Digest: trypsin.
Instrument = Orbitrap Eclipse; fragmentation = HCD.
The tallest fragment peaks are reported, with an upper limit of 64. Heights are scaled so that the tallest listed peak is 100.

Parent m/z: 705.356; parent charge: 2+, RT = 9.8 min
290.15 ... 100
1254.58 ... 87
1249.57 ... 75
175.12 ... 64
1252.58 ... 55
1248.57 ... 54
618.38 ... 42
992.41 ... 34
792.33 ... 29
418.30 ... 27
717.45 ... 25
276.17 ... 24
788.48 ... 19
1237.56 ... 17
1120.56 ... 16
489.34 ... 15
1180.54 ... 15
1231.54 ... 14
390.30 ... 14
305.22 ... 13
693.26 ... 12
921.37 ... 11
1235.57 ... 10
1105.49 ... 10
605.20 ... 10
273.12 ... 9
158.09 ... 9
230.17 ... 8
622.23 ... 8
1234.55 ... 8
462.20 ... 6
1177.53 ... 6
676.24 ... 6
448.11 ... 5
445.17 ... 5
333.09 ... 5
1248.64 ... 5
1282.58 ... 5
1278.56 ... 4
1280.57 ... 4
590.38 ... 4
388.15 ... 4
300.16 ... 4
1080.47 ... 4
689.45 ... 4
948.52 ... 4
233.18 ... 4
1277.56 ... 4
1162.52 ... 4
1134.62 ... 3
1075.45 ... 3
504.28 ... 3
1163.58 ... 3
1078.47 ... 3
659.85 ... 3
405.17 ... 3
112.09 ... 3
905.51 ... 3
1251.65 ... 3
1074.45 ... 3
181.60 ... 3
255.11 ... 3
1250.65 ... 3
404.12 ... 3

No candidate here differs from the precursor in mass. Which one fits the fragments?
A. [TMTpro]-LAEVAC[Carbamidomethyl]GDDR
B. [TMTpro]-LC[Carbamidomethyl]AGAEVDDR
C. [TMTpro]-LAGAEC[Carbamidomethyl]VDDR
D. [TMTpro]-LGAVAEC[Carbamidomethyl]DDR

Choose A, [TMTpro]-LAEVAC[Carbamidomethyl]GDDR.

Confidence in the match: very strong, 99%
Ion assignments: y1 (175.12) | y2 (290.15) | y3 (405.17) | y4 (462.20) | y5 (622.23) | y6 (693.26) | y7 (792.33) | y8 (921.37) | y9 (992.41) | b1 (418.30) | b2 (489.34) | b3 (618.38) | b4 (717.45) | b5 (788.48) | b6 (948.52) | b8 (1120.56) | y1-NH3 (158.09) | y2-NH3 (273.12) | y3-NH3 (388.15) | y4-NH3 (445.17) | y5-NH3 (605.20) | y6-NH3 (676.24) | a1 (390.30) | a3 (590.38) | a4 (689.45) | internal AEV (300.16) | internal C[Carbamidomethyl]GD (333.09) | internal AC[Carbamidomethyl]GD (404.12) | internal C[Carbamidomethyl]GDD (448.11) | imm. R-NH3 (112.09) | cleaved tag (305.22)